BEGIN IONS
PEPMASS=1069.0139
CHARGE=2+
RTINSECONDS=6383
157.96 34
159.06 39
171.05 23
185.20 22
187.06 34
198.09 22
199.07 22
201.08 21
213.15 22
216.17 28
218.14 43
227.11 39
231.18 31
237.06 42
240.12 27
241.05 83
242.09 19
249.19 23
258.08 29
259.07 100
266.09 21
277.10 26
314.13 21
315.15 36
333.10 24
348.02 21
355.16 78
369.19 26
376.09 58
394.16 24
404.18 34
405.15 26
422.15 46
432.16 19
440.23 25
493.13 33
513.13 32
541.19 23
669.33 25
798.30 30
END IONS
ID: (+43.01)-NTYASPEQWQEKAETLAK (weak)
Observed mass: 2136.013 Da
Peak labels:
y(2): 218.14
y(4): 432.16
b(1): 157.96
b(2): 259.07
b(3): 422.15
b(4): 493.13
y(2)-NH3: 201.08
y(3)-NH3: 314.13
b(2)-H2O: 241.05
b(3)-H2O: 404.18
a(2): 231.18
a(3): 394.16
immonium W: 159.06

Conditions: The material is from Escherichia coli. Conditions of this sample: material: cells. Proteins were cut into peptides with trypsin. Instrument: Orbitrap Fusion Lumos. Fragment masses are of low resolution, good to about 0.5 m/z.